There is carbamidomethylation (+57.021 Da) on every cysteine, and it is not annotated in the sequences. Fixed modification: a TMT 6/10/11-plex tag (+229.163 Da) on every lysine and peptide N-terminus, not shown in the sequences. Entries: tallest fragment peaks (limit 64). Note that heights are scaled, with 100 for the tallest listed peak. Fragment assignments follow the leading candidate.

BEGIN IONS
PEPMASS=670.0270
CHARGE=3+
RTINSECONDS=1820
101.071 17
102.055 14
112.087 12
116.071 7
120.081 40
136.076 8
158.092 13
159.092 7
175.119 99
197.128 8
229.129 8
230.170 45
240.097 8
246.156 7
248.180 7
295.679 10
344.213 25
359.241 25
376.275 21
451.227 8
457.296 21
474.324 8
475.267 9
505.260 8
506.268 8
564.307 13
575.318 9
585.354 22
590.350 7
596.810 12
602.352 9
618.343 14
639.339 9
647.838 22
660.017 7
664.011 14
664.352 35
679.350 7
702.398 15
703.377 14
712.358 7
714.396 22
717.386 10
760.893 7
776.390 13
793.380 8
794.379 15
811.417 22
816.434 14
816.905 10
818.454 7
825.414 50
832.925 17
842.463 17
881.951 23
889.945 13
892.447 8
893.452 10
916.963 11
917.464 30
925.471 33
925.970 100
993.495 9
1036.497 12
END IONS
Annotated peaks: -
Hits: no reliable match

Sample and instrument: The sample material stems from Gallus gallus. The sample: strain: specific-pathogen-free chicken; material: bursa of Fabricius; fraction: 5. Digest: trypsin. MS instrument: Q Exactive Plus | fragmentation: HCD.